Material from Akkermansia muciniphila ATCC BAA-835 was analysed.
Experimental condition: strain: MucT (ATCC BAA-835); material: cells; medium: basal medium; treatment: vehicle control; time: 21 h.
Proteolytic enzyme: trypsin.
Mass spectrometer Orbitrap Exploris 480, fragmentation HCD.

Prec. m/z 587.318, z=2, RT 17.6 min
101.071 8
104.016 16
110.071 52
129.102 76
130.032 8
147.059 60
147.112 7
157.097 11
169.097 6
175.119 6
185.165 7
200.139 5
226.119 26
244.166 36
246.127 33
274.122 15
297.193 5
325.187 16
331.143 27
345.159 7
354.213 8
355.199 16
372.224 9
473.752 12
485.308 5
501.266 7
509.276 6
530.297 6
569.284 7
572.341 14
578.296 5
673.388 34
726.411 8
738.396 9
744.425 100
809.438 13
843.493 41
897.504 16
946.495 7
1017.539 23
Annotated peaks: immonium Q 101.07; a2 129.10; y1 147.11; b2 157.10; QP internal 226.12; y2 244.17; VC[Propionamide]-CO internal 246.13; VC[Propionamide] internal 274.12; b3 331.14; C[Propionamide]VA internal 345.16; y3-H2O 354.21; y3-NH3 355.20; y3 372.22; y4 485.31; y9++ 509.28; y5 572.34; y6 673.39; y7-H2O 726.41; y7 744.43; y8 843.49; y9 1017.54
Leading candidate: GVC[Propionamide]VATSIQPK [0.90]
PTMs: propionamide on C3
Molecular formula: C50H88N14O16S
Share of listed intensity explained: 66%
Bonds covered: 9 of 10
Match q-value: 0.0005
Protein match: Uncharacterized protein (Amuc_0964, B2UQR1)
Taxon: Akkermansia muciniphila
Neutral mass: 1172.621 Da